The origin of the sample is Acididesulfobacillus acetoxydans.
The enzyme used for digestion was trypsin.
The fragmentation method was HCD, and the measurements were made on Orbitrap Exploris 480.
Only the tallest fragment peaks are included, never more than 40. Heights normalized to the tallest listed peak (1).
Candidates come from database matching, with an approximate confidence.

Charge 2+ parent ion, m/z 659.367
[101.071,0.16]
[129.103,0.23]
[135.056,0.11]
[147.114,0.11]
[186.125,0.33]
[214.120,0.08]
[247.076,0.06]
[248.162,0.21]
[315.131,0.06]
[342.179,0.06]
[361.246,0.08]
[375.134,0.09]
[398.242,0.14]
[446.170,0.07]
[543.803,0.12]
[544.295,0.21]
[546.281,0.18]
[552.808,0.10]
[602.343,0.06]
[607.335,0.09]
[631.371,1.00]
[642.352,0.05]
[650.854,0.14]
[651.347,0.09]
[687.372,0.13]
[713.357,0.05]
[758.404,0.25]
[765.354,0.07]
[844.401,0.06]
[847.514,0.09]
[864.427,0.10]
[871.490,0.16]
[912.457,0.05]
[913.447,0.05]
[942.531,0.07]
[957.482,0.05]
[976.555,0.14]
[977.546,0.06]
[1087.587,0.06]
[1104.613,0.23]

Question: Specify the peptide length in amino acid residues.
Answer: Peptide length = 11 residues.

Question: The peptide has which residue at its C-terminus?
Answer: K (lysine).

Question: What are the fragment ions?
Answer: 147.114 y1 +K | 248.162 y2 +T | 361.246 y3 +L | 847.514 y7 | 976.555 y8 +E | 1104.613 y9 +Q | 552.808 y9^2 | 602.343 y10^2 +V | 214.120 b2 +NV | 342.179 b3 +Q | 713.357 b6 +EKN | 844.401 b7 +M | 957.482 b8 +L | 129.103 y1-H2O | 1087.587 y9-NH3 | 543.803 y9-H2O^2 | 544.295 y9-NH3^2 | 186.125 a2 | 650.854 prec-NH3^2 | 101.071 Imm-Q

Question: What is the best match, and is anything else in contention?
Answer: NVQEKNMLLTK, probability 99%
Likely interfering peptide: MDQALATSTPGPK, charge 2, m/z 658.83; its peaks: 247.076 b2 | 375.134 b3 | 398.242 y4 | 446.170 b4 | 687.372 y7 | 758.404 y8 | 871.490 y9 | 942.531 y10